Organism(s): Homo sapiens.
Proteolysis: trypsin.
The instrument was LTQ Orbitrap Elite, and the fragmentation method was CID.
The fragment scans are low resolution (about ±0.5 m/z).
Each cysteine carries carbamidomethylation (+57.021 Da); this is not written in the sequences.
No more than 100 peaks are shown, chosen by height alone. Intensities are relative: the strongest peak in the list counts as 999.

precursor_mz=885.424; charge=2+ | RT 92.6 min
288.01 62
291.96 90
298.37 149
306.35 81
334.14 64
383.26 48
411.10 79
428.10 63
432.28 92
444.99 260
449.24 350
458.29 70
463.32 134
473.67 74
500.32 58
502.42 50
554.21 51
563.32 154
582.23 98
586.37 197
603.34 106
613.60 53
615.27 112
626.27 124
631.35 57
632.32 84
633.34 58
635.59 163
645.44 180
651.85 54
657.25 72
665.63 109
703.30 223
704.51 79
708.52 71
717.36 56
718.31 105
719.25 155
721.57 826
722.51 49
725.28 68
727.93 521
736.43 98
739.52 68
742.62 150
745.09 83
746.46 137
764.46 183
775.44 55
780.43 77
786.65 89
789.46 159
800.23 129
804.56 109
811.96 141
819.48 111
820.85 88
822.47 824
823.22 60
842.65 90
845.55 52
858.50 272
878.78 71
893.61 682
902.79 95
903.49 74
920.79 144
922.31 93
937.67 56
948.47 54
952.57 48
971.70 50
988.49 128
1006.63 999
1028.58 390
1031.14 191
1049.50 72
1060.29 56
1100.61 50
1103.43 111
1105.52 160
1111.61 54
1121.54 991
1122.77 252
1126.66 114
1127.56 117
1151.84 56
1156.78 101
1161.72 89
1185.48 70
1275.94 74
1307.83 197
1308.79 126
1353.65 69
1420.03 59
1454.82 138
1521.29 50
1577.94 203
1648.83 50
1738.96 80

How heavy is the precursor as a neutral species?
The value is 1768.833 Da, the product of (m/z − 1.00728) and 2.

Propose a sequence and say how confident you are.
EWFWDLATGTMKER, 0.99

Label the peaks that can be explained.
298.37 b2-H2O, 432.28 y3, 463.32 b3, 563.32 y4, 631.35 b4-H2O, 721.57 y6, 722.51 y6 isotope, 727.93 y12++, 736.43 a5, 746.46 b5-H2O, 764.46 b5, 804.56 y7-H2O, 822.47 y7, 893.61 y8, 948.47 b7, 1006.63 y9, 1049.50 b8, 1121.54 y10, 1307.83 y11, 1308.79 y11 isotope, 1454.82 y12, 1577.94 b13-H2O

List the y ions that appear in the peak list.
y3, y4, y6, y7, y8, y9, y10, y11 and y12.

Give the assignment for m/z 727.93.
The peak at m/z 727.93 is the ion y12++, which here means the last 12 residues (FWDLATGTMKER), charge 2+.

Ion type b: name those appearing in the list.
b3, b5, b7 and b8.